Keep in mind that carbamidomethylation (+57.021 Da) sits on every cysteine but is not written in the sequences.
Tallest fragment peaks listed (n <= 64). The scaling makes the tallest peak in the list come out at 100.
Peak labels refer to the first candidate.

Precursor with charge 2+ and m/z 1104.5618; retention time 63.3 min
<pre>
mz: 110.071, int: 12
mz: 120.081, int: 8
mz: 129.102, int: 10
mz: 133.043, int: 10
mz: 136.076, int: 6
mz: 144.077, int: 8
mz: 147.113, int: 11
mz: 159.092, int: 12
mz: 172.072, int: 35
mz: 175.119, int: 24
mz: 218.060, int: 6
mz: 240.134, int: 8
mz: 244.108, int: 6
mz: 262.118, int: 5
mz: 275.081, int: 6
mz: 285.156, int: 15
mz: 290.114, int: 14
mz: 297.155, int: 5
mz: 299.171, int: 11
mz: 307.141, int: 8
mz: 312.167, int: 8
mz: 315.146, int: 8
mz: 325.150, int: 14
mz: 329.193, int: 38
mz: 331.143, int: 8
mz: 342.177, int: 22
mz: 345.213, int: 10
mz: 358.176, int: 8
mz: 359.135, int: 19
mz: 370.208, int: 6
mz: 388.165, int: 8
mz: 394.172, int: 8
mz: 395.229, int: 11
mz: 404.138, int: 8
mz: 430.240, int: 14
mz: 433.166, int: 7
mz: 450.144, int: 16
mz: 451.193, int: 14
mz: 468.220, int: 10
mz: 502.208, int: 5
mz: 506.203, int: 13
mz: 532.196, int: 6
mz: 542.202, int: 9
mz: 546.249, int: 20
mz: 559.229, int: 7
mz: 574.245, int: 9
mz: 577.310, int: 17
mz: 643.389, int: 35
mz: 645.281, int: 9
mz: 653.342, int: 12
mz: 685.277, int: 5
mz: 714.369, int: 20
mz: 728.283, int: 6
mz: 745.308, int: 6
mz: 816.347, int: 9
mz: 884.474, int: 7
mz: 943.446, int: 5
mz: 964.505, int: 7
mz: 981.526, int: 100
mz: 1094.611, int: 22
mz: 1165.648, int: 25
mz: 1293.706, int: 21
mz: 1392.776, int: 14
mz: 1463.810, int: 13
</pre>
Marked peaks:
110.07 imm H
120.08 imm F
133.04 imm C(cam)
144.08 a1
159.09 imm W
172.07 b1
175.12 y1
218.06 int. GC
244.11 int. GW
275.08 int. GCG
285.16 b2
299.17 int. AVQ
312.17 y3-NH3
315.15 int. GWA
325.15 b3-NH3
329.19 y3
331.14 int. LGC
342.18 b3
370.21 int. AVQA
388.17 int. LGCG
404.14 int. CGW
430.24 y4
502.21 b4
542.20 b5-NH3
559.23 b5
577.31 y5
653.34 int. PGLHFT
714.37 y6
728.28 b6-NH3
745.31 b6
816.35 b7
884.47 y8
964.51 y9-NH3
981.53 y9
1094.61 y10
1165.65 y11
1293.71 y12
1392.78 y13
1463.81 y14
Interpretation: (+43.01)-QLGCGWAVQALPGLHFTPGR, 99%
Modified residues: carbamylation on the N-terminus | Elemental formula: C99H150N30O26S | Error: +1.5 ppm | Explained intensity: 68% | From protein: T-cell differentiation antigen CD6 (CD6, P30203) | Location: 201-220 | Precursor neutral mass: 2207.109 Da | Residues the ladder does not order: G13-L14, P18-G19

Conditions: Derived from Homo sapiens. Sample conditions: clinical group: histologically normal; time: adult; material: CD4+ T cells; extract: basic reversed-phase peptide fractionation; method: basic reversed-phase fractionation, LTQ Orbitrap Velos; fraction: 02. Proteolysis was carried out with trypsin. The method of fragmentation was HCD.